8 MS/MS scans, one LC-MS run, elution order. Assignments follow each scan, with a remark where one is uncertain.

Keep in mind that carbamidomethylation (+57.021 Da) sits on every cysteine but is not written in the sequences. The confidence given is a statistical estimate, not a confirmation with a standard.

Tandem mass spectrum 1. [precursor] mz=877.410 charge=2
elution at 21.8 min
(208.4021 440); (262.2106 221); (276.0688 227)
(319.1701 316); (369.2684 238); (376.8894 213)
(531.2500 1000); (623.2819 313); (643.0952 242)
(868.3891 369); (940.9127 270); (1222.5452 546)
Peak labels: 319.1701 -> y3; 531.2500 -> b5; 868.3891 -> precursor-17^2; 1222.5452 -> y12
Likeliest peptide: GRTTDGSLQNTSSEGSR isolated at M+1 [60%] / something unlisted [40%]

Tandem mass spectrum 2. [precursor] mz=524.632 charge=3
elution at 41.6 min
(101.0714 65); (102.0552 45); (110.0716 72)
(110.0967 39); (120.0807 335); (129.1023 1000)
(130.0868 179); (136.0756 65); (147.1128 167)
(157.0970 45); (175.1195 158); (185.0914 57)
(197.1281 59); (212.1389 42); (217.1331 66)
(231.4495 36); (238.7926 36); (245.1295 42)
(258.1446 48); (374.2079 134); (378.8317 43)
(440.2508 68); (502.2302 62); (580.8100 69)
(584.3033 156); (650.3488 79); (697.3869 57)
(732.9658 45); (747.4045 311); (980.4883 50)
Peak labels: 101.0714 -> immonium Q; 102.0552 -> immonium E; 120.0807 -> immonium F; 129.1023 -> y1-18; 130.0868 -> y1-17; 147.1128 -> y1; 197.1281 -> b2; 217.1331 -> internal PF-28; 245.1295 -> internal PF; 258.1446 -> internal SGL; 374.2079 -> y6^2; 440.2508 -> b4; 502.2302 -> internal PFEQ; 584.3033 -> b6; 650.3488 -> y5; 697.3869 -> b7; 747.4045 -> y6
Likeliest peptide: [+26.0157]-LGKDSGLKPFEQVK [85%] / something unlisted [15%]

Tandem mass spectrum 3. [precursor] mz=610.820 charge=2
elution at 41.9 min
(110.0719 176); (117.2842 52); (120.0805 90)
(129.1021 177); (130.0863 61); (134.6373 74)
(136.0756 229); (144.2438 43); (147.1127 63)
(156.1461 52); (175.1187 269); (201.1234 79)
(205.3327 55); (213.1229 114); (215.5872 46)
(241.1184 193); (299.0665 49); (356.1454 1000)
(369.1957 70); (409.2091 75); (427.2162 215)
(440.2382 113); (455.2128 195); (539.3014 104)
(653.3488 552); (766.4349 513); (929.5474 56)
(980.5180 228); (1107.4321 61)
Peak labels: 110.0719 -> immonium H; 175.1187 -> y1; 213.1229 -> a2; 241.1184 -> b2; 356.1454 -> b3; 369.1957 -> y3; 427.2162 -> a4; 440.2382 -> y4; 455.2128 -> b4; 539.3014 -> y5; 653.3488 -> y6; 766.4349 -> y7; 980.5180 -> y9
Likeliest peptide: [+26.0157]-VDDVINVAGHR [90%]

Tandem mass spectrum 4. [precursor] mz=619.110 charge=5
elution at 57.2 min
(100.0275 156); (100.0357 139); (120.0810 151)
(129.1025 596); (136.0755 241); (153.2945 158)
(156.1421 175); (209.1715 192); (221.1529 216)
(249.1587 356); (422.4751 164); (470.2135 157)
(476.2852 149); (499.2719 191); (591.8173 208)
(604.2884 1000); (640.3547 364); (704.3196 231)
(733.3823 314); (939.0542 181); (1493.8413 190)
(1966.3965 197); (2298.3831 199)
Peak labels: 120.0810 -> immonium F; 591.8173 -> y10^2; 604.2884 -> b11^2; 640.3547 -> y11^2; 704.3196 -> b13-18^2; 733.3823 -> y13^2
Likeliest peptide: KIAQNDHDLGDMSTVADPSVISHLFSHR isolated at M+1 [60%] / something unlisted [40%]

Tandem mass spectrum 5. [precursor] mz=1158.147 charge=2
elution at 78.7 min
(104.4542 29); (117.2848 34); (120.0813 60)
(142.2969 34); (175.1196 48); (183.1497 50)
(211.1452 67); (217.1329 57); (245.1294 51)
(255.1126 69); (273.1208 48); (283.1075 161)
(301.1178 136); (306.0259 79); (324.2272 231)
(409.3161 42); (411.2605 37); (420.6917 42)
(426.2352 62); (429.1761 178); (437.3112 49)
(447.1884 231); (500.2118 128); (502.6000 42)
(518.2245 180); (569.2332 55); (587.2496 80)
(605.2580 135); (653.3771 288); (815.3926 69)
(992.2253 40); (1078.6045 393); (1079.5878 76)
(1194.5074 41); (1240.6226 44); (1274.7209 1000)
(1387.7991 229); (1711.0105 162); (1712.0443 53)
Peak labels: 120.0813 -> immonium F; 175.1196 -> y1; 183.1497 -> internal PL-28; 211.1452 -> internal PL; 301.1178 -> b2-18; 324.2272 -> internal PLL; 411.2605 -> internal SPLL; 426.2352 -> internal VPTQ; 429.1761 -> b3-18; 437.3112 -> internal PLLL; 447.1884 -> b3; 500.2118 -> b4-18; 518.2245 -> b4; 587.2496 -> b5-18; 605.2580 -> b5; 653.3771 -> y6; 815.3926 -> b7; 1078.6045 -> y10; 1274.7209 -> y12; 1387.7991 -> y13; 1711.0105 -> y16
Likeliest peptide: [+42.0106]-EFQASPLLLPVPTQVPQPVGR [30%] / something unlisted [70%]

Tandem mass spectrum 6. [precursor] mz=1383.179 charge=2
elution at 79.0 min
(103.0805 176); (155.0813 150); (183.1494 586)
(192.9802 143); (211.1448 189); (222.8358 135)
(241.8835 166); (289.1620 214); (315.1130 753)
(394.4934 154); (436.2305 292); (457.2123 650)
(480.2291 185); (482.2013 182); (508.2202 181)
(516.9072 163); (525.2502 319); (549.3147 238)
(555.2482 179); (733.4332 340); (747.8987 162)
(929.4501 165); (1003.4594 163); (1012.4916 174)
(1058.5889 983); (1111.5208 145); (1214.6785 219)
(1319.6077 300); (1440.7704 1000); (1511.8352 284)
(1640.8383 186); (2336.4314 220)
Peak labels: 155.0813 -> b1; 183.1494 -> internal PI-28; 211.1448 -> internal PI; 289.1620 -> y3; 315.1130 -> b2; 436.2305 -> y4; 457.2123 -> internal PIMD; 508.2202 -> b4-17; 525.2502 -> b4; 549.3147 -> y5; 733.4332 -> y7; 747.8987 -> y15-17^2; 1058.5889 -> y10; 1214.6785 -> y12; 1440.7704 -> y14; 1511.8352 -> y15; 1640.8383 -> y16
Likeliest peptide: [+26.0157]-QCPIMDPAWEAPEGVPIDAIIFGGR [90%]

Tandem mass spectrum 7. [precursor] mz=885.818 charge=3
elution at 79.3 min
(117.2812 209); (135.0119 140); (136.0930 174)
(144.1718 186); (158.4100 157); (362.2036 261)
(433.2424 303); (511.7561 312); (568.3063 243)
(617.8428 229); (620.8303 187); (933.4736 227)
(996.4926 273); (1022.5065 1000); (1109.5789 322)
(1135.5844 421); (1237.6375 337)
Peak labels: 362.2036 -> y4; 433.2424 -> y5; 511.7561 -> b9^2; 568.3063 -> b10^2; 617.8428 -> b11^2; 933.4736 -> b8-18; 996.4926 -> y10; 1022.5065 -> b9; 1109.5789 -> y11; 1135.5844 -> b10; 1237.6375 -> y13
Likeliest peptide: [+42.0106]-LHLETDSLALVALGALDTALYAAGSK [35%] / something unlisted [65%]

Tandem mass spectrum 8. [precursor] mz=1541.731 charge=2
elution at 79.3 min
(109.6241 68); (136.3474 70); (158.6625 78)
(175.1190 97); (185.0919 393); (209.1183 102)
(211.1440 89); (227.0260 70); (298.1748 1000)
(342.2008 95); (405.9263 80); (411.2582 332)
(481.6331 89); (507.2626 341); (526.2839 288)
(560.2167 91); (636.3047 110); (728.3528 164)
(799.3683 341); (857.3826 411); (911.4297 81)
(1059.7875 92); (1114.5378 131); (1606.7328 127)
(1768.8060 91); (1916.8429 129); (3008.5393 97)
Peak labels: 175.1190 -> y1; 185.0919 -> b2; 211.1440 -> internal PL; 298.1748 -> b3; 342.2008 -> internal LLD; 411.2582 -> b4; 507.2626 -> y4; 526.2839 -> b5; 636.3047 -> y5; 728.3528 -> b7; 799.3683 -> y6; 857.3826 -> b8; 1114.5378 -> y9; 1606.7328 -> y13; 1916.8429 -> y15
Likeliest peptide: [+26.0157]-SALLDSDEPLVYFYDDVTTLYEGFQR [90%]

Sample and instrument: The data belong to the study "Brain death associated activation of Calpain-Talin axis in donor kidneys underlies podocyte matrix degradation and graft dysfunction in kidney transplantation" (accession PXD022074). Sample origin: Homo sapiens. Conditions of this sample: run type: fraction series; material: kidney cortex biopsy, pooled; fraction: gel slice 10. Proteins were subjected to digestion with trypsin. Instrument for these spectra: Q Exactive HF.